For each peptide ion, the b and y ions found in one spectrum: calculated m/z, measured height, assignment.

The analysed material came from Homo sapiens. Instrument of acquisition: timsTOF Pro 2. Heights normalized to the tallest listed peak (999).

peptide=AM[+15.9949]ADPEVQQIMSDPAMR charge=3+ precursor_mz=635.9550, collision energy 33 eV
[405.144, 664] b4+
[474.249, 303] y4+
[589.276, 558] y5+
[631.239, 781] b6+
[676.308, 473] y6+
[730.308, 786] b7+
[807.349, 670] y7+
[920.433, 276] y8+
[986.425, 999] b9+
[1048.491, 664] y9+
[1099.509, 473] b10+

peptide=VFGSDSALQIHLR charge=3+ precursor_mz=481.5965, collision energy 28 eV
[247.144, 217] b2+
[288.203, 190] y2+
[390.248, 239] y6++
[425.262, 602] y3+
[425.767, 288] y7++
[469.283, 233] y8++
[526.796, 231] y9++
[538.346, 433] y4+
[570.312, 281] y10++
[598.823, 999] y11++
[664.294, 131] b7+
[666.405, 851] y5+
[672.357, 480] y12++
[779.489, 670] y6+
[850.526, 183] y7+
[937.558, 115] y8+
[1052.585, 79] y9+
[1139.617, 135] y10+
[1196.638, 79] y11+

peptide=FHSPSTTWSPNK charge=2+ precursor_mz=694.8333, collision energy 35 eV
[261.156, 999] y2+
[285.135, 969] b2+
[358.208, 852] y3+
[372.167, 847] b3+
[631.320, 467] y5+
[732.367, 436] y6+
[833.415, 203] y7+
[1017.500, 355] y9+
[1104.532, 624] y10+

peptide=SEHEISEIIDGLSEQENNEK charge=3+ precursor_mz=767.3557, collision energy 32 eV
[276.155, 834] y2+
[354.141, 739] b3+
[406.675, 664] b7++
[445.696, 778] y7++
[483.183, 308] b4+
[489.212, 521] y8++
[504.241, 495] y4+
[545.754, 643] y9++
[574.265, 400] y10++
[577.272, 808] b10++
[596.267, 621] b5+
[605.783, 782] b11++
[631.778, 617] y11++
[633.284, 434] y5+
[662.325, 543] b12++
[683.299, 795] b6+
[688.320, 643] y12++
[705.841, 751] b13++
[761.342, 400] y6+
[770.362, 747] b14++
[812.342, 569] b7+
[852.900, 760] y15++
[890.385, 478] y7+
[898.913, 903] b16++
[925.426, 999] b8+
[977.417, 569] y8+
[1012.956, 634] b18++
[1038.510, 274] b9+
[1090.501, 699] y9+
[1147.523, 573] y10+
[1210.559, 213] b11+
[1262.550, 578] y11+
[1323.643, 356] b12+

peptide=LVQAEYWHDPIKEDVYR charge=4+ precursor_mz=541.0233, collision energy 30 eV
[341.218, 505] b3+
[437.251, 388] y3+
[510.280, 521] y8++
[514.253, 204] b8++
[541.298, 639] b5+
[552.278, 427] y4+
[567.793, 627] y9++
[636.323, 999] y10++
[681.320, 337] y5+
[729.362, 529] y11++
[809.415, 466] y6+
[810.894, 157] y12++
[875.415, 325] y13++
[910.934, 306] y14++
[922.499, 102] y7+
[1019.552, 329] y8+
[1134.579, 357] y9+